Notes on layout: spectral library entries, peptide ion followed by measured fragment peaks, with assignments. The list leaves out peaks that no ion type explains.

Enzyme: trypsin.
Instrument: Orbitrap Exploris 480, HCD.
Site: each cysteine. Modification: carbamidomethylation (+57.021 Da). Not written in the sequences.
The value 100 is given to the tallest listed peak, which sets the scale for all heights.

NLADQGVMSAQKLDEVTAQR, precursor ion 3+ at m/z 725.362
101.071 30 imm(Q)
175.119 30 y1+
200.139 100 a2+
228.134 54 b2+
299.172 17 b3+
673.359 13 y12++
678.857 27 b13++
703.385 16 y6+
738.876 23 y13++
816.922 30 y15++
818.405 22 y7+
872.440 16 y16-NH3++
880.949 17 y16++
931.478 23 y8+
938.465 47 y17++
973.984 84 y18++
1059.563 32 y9+
1187.620 22 y10+
1345.710 12 y12+
ID confidence: 90%

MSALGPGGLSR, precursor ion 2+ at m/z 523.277
104.053 25 imm(M)
157.133 11 int AL-CO
171.113 3 int LG
175.119 7 y1+
185.128 6 int AL
191.085 12 a2+
201.069 12 b2-H2O+
219.080 12 b2+
272.106 41 b3-H2O+
290.117 30 b3+
293.669 12 y6++
322.180 6 y7++
329.182 5 int SALG
489.281 4 y5+
586.331 48 y6+
626.329 3 y7-NH3+
643.352 100 y7+
756.436 28 y8+
827.472 20 y9+
914.504 20 y10+
ID confidence: 99%

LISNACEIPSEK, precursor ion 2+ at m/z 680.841
102.055 5 imm(E)
129.102 21 y1-H2O+
130.086 8 y1-NH3+
147.113 22 y1+
173.128 14 int IS-CO
199.180 100 a2+
201.123 12 int IS
202.082 11 int SN
227.175 30 b2+
258.144 9 y2-H2O+
273.119 10 int SNA
276.155 10 y2+
314.206 5 b3+
363.189 7 y3+
386.202 5 int ISNA
442.229 7 y4-H2O+
460.240 87 y4+
573.324 12 y5+
702.368 11 y6+
862.397 25 y7+
933.434 18 y8+
1047.476 13 y9+
1117.487 10 y10-NH3+
1134.509 70 y10+
ID confidence: 99%

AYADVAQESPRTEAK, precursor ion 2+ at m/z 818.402
129.102 26 y1-H2O+
130.087 5 y1-NH3+
136.076 19 imm(Y)
147.113 16 y1+
207.113 47 a2+
218.150 26 y2+
235.107 56 b2+
286.139 14 int ADV
306.145 17 b3+
350.135 12 int YAD
421.170 50 b4+
428.212 6 int VAQE
449.200 7 int YADV
492.248 20 a5+
520.240 25 b5+
558.785 12 y10++
563.284 5 a6+
591.272 16 b6+
608.321 23 y11++
665.834 16 y12++
719.332 6 b7+
782.882 9 y14++
788.425 48 y7+
809.399 14 precursor-H2O++
809.895 24 precursor-NH3++
848.378 6 b8+
917.466 44 y8+
1028.506 10 y9-NH3+
1045.527 55 y9+
1098.552 5 y10-H2O+
1099.539 8 y10-NH3+
1116.564 100 y10+
1215.633 21 y11+
1330.659 19 y12+
1401.697 19 y13+
1418.659 13 b13+
1489.688 8 b14+
ID confidence: 99%